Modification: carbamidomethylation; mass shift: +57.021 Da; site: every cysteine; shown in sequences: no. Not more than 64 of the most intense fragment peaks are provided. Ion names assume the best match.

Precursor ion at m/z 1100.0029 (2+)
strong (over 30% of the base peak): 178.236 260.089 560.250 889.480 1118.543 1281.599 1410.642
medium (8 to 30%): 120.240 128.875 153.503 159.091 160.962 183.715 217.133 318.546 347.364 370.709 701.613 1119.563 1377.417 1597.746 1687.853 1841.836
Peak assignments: 1281.599 [y(13)] | 1118.543 [y(12)] | 889.480 [y(9)] | 560.250 [internal PFWE] | 260.089 [b(3)] | 1410.642 [y(14)] | 159.091 [W immonium]
Best hit: DGSVPFWEYGGN(deam)AIASGESVR
ID confidence: probable
Chemical formula: C97H139N25O34 | Calculated mass: 2197.9916 Da | Precursor error: -0.2 ppm | Bond coverage: 5 of 20 | Neutral mass: 2197.991 Da

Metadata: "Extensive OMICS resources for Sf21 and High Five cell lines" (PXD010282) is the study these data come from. The study's record names Spodoptera frugiperda and Trichoplusia ni. Sample conditions: strain: High Five; material: cells; extract: tryptic peptides, high pH reversed-phase prefractionated; method: MaxQuant Andromeda peak list, HCD FTMS. The protease used was trypsin. Charge deconvolution was applied to those fragments whose charge was readable.